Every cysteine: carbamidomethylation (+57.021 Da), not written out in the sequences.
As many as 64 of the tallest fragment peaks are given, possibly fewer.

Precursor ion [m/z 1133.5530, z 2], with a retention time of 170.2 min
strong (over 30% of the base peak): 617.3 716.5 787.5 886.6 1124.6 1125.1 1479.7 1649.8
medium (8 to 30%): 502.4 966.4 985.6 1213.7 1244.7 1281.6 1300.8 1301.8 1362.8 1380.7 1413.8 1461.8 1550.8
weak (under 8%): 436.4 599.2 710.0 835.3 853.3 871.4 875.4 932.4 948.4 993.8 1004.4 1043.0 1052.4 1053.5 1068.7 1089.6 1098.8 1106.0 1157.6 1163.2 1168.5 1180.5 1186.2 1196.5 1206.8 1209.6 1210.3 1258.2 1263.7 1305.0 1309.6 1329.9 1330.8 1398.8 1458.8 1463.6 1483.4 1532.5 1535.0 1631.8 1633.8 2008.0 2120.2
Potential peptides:
- SGESEDTFISDLVVAVN[Deamidated]GGQIK: 95%
Formula: C97H156N24O38
Calculated monoisotopic mass: 2265.1012 Da
Share of listed intensity explained: 77%
Protein match: Enolase (eno, S7TZR4)
Residues: 367-388
Species: Desulfococcus multivorans
Observed mass: 2265.091 Da
Order taken from the database: S1-F8, G18-I21
Fragment annotation:
502.4,y(5)+
617.3,y(6)+
716.5,y(7)+
787.5,y(8)+
835.3,b(8)-H2O+
853.3,b(8)+
886.6,y(9)+
948.4,b(9)-H2O+
966.4,b(9)+
985.6,y(10)+
1053.5,b(10)+
1098.8,y(11)+
1124.6,parent-H2O++
1168.5,b(11)+
1213.7,y(12)+
1263.7,b(12)-H2O+
1281.6,b(12)+
1300.8,y(13)+
1362.8,b(13)-H2O+
1380.7,b(13)+
1413.8,y(14)+
1461.8,b(14)-H2O+
1479.7,b(14)+
1550.8,b(15)+
1631.8,b(16)-H2O+
1649.8,b(16)+
2120.2,b(21)+

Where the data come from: The biological material was derived from Desulfococcus multivorans DSM 2059. Cell pellets lysed in urea/thiourea buffer, reduced (DTT), alkylated (iodoacetamide), trypsin in-solution digest; nanoLC trap-column with 25 cm C18, 240-min gradient; captive spray ESI, amaZon speed ETD ion trap, positive mode, top-20 MS/MS. The sample: strain: 1be1 (DSM 2059); material: cells; extract: whole-cell lysate, tryptic digest (soluble proteins, shotgun). Digestion of the proteins employed trypsin. The mass spectrometer was Bruker Daltonics amaZon series. Low-resolution MS/MS; allow 0.5 m/z on fragment masses.